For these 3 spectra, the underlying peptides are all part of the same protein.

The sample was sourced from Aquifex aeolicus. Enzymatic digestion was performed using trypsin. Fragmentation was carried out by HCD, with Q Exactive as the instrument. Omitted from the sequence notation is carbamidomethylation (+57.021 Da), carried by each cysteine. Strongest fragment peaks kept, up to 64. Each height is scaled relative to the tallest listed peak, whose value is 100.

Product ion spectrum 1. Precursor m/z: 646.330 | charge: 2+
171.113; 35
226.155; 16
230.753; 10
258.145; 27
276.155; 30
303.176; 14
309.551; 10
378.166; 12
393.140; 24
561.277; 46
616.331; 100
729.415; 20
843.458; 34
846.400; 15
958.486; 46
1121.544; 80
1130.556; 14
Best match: AVYDNLPKDEK
Match confidence: very strong
Could also be: none found
Identified fragments:
616.331  y5
1121.544  y9
561.277  y9 2+
958.486  y8
171.113  b2
843.458  y7
276.155  y2
258.145  y2-H2O
393.140  internal YDN
729.415  y6
226.155  internal PK
378.166  internal VYD

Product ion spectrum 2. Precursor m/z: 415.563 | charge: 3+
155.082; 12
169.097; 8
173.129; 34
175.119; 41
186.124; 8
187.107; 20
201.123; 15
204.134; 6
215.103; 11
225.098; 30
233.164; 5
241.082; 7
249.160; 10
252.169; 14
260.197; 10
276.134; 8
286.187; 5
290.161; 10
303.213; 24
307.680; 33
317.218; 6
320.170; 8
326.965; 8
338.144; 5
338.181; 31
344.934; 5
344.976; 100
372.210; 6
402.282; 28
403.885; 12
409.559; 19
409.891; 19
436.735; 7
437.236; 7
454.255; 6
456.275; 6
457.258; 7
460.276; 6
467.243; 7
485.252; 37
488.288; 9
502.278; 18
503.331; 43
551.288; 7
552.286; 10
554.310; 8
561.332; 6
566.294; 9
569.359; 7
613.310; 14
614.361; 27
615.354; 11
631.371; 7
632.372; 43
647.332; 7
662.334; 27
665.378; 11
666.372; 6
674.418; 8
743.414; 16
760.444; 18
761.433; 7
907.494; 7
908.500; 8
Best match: HSLFQETVKR
Match confidence: very strong
Could also be: none found
Identified fragments:
503.331  y4
632.372  y5
175.119  y1
485.252  b4
173.129  internal SL-CO
307.680  y5-H2O 2+
338.181  b3
225.098  b2
402.282  y3
614.361  y5-H2O
303.213  y2
409.891  precursor-NH3 3+
409.559  precursor-H2O 3+
502.278  y8-NH3 2+
743.414  y6-NH3
201.123  internal SL
613.310  b5
252.169  y4 2+
615.354  y5-NH3
276.134  internal FQ
320.170  b3-H2O
908.500  y7 M+1
554.310  y9 2+
467.243  b4-H2O
907.494  y7
457.258  a4
372.210  y6-NH3 2+
454.255  y7 2+
286.187  y2-NH3

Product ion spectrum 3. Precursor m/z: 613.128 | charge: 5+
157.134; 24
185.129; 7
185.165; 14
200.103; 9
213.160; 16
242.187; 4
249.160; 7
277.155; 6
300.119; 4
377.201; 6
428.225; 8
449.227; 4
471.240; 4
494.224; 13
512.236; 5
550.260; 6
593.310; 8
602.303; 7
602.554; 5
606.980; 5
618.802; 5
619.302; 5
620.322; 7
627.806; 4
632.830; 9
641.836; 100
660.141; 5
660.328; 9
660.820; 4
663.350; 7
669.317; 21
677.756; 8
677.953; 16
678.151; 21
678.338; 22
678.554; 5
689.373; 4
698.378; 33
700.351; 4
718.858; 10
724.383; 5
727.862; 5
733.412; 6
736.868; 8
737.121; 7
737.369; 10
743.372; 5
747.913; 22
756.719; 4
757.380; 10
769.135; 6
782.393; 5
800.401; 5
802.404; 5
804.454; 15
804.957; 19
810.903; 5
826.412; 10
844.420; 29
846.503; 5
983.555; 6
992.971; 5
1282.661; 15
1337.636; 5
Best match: YLIHSETPPSETVLVLPSDHLIKDTEK
Match confidence: very strong
Could also be: none found
Identified fragments:
641.836  y11 2+
698.378  y12 2+
844.420  b7
747.913  y13 2+
669.317  b12-H2O 2+
804.957  y14 2+ M+1
213.160  internal VL
1282.661  y11
804.454  y14 2+
185.165  internal VL-CO
826.412  b7-H2O
718.858  b13-H2O 2+
632.830  y11-H2O 2+
428.225  y11 3+
593.310  y10 2+
249.160  a2
663.350  internal PSDHLI
620.322  y5
377.201  y3
983.555  y8
277.155  b2
733.412  y6
550.260  internal PSDHL
512.236  internal PPSET
619.302  b11-H2O 2+ M+1
727.862  b13 2+
743.372  b6
618.802  b11-H2O 2+
1337.636  b12-H2O
627.806  b11 2+
689.373  y12-H2O 2+
471.240  b8 2+
300.119  internal PSD
242.187  internal IK

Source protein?
mannose-1-phosphate guanylyltransferase (xanB, O66852).

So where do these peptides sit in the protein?
HSLFQETVKR (33-42), YLIHSETPPSETVLVLPSDHLIKDTEK (97-123), AVYDNLPKDEK (265-275).

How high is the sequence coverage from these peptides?
A total of 48 of 453 residues (11%).